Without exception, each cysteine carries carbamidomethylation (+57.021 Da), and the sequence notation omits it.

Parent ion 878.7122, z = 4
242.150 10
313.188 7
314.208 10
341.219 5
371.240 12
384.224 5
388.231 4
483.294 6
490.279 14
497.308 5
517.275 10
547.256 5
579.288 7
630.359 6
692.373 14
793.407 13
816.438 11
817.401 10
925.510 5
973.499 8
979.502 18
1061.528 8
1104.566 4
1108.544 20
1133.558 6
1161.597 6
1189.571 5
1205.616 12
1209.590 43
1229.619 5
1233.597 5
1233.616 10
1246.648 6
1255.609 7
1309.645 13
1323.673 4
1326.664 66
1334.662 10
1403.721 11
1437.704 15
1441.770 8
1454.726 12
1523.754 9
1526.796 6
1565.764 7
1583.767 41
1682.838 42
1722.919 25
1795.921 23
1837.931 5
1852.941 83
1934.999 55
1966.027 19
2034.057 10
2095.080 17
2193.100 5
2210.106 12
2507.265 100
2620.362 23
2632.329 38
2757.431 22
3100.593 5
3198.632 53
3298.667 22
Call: VLTPATTAHLPSLDELGLVEQPPATEEELRER (high, 99%)
Modified residues: none; Formula: C153H251N41O53; Monoisotopic mass: 3510.8206 Da; Precursor mass error: -0.3 ppm; Taxon: Streptomyces rimosus; Neutral mass: 3510.820 Da; Order taken from the database: V1-T3, P4-A8, S12-L13, P23-A24, T25-L29, R30-R32
Identified fragments: [(1061.528, "y8"), (1229.619, "y10"), (1326.664, "y11"), (1454.726, "y12"), (1583.767, "y13"), (1682.838, "y14"), (1795.921, "y15"), (1852.941, "y16"), (1966.027, "y17"), (2095.080, "y18"), (2210.106, "y19"), (1205.616, "y21^2"), (2507.265, "y22"), (2620.362, "y23"), (2757.431, "y24"), (3198.632, "y29"), (314.208, "b3"), (1526.796, "b29^2"), (1309.645, "y11-NH3"), (1437.704, "y12-NH3"), (1565.764, "y13-H2O"), (579.288, "internal PATTAH")]

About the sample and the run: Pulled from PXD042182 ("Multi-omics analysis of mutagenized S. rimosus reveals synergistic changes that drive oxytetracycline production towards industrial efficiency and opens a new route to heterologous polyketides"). Sampled organism(s): Streptomyces rimosus subsp. rimosus. Sample details: material: cells. For digestion, trypsin was used. Instrument for these spectra: Q Exactive HF. Peaks come from MaxQuant's processed lists, in which most multiply charged fragments are given as 1+.